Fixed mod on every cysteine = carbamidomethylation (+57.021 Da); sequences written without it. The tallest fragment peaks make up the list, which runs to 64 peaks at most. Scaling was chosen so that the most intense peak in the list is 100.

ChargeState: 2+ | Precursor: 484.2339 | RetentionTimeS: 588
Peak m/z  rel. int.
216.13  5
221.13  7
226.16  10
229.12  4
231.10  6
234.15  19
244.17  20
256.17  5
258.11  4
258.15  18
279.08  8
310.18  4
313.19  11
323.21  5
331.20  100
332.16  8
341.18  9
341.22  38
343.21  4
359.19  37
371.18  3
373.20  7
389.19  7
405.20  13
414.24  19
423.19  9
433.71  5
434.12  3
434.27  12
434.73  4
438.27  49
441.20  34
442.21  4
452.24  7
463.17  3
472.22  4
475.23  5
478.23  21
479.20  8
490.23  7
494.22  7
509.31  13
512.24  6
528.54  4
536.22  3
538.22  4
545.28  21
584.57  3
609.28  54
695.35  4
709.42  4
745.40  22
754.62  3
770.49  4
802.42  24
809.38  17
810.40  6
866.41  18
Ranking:
1) TGK(+72.02)MM(+15.99)PSK (high, 90%)
Calculated mass: 966.4514 Da
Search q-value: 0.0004
Source protein: Methyl-CpG-binding domain protein 2 (MBD2, Q9UBB5)
Residues: 210-217
Taxon: Homo sapiens
Residues whose order the peaks leave open: S7-K8
Peak assignments: 234.15 = y2, 331.20 = y3, 478.23 = y4, 609.28 = y5, 405.20 = y6++, 866.41 = y7, 433.71 = y7++, 359.19 = b3, 490.23 = b4, 216.13 = y2-H2O, 313.19 = y3-H2O, 414.24 = y4-CH4SO, 545.28 = y5-CH4SO, 745.40 = y6-CH4SO, 373.20 = y6-CH4SO++, 802.42 = y7-CH4SO, 341.18 = b3-H2O, 472.22 = b4-H2O, 452.24 = precursor-CH4SO++, 475.23 = precursor-H2O++, 258.15 = int. GK(+72.02), 279.08 = int. MM(+15.99), 332.16 = int. K(+72.02)M, 389.19 = int. GK(+72.02)M, 479.20 = int. K(+72.02)MM(+15.99), 536.22 = int. GK(+72.02)MM(+15.99)

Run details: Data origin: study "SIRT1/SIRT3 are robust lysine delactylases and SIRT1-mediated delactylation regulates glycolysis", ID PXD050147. The biological source of the sample is Homo sapiens. Recorded for this sample: strain: HepG2; material: cells; health: hepatoblastoma; genotype: SIRT1 knockout; extract: lysine lactylation peptide enrichment (pan anti-Kla). The digesting enzyme was trypsin. Data were collected with HCD fragmentation on Q Exactive HF.